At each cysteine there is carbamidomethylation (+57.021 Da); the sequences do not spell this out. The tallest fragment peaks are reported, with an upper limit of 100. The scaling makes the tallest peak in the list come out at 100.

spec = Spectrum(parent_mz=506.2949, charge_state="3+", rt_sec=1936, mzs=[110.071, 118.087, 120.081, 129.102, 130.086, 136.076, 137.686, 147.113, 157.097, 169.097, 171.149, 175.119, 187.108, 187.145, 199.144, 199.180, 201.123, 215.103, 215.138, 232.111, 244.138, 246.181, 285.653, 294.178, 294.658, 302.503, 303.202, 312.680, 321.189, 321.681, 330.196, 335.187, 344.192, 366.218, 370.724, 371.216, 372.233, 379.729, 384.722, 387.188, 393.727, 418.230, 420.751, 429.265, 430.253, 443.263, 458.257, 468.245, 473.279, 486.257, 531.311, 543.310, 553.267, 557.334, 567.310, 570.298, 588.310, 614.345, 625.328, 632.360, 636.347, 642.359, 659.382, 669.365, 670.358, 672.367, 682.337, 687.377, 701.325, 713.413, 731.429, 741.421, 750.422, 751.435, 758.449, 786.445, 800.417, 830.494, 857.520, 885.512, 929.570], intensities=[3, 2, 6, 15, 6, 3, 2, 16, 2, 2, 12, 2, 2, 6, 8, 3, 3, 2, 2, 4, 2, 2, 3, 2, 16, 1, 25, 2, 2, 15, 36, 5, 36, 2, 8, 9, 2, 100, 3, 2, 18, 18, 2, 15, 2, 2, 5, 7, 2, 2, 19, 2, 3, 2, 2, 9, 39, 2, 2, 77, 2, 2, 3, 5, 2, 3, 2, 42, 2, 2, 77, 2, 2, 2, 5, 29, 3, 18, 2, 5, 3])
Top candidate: SRKTDVVVTIDGVK
Chance of being right: 0.99
Next best: none close
Modifications: none
Chemical formula: C65H117N19O22
Theoretical neutral mass: 1515.8621 Da
Precursor mass error: +0.5 ppm
Intensity explained: 68%
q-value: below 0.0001
Neutral mass: 1515.863 Da
Assigned peaks: 147.11 (y1); 246.18 (y2); 303.20 (y3); 418.23 (y4); 531.31 (y5); 632.36 (y6); 731.43 (y7); 366.22 (y7++); 830.49 (y8); 929.57 (y9); 244.14 (b2); 372.23 (b3); 473.28 (b4); 588.31 (b5); 294.66 (b5++); 687.38 (b6); 344.19 (b6++); 786.45 (b7); 393.73 (b7++); 885.51 (b8); 443.26 (b8++); 636.35 (b12++); 129.10 (y1-H2O); 130.09 (y1-NH3); 614.35 (y6-H2O); 713.41 (y7-H2O); 570.30 (b5-H2O); 285.65 (b5-H2O++); 669.37 (b6-H2O); 335.19 (b6-H2O++); 384.72 (b7-H2O++); 659.38 (a6); 758.45 (a7); 857.52 (a8); 157.10 (int GV); 171.15 (int VV-CO); 187.11 (int DV-CO); 187.15 (int TI-CO); 199.14 (int VV); 201.12 (int VT); 215.10 (int DV); 215.14 (int TI); 387.19 (int TIDG)

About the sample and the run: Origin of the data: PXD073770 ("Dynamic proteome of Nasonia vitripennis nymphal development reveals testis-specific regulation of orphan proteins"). Species sampled: Nasonia vitripennis. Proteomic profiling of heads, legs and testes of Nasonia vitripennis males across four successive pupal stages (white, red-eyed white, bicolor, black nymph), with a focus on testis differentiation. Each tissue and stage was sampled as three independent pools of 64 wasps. The peptides result from digestion with trypsin. Analysis was carried out on Q Exactive HF.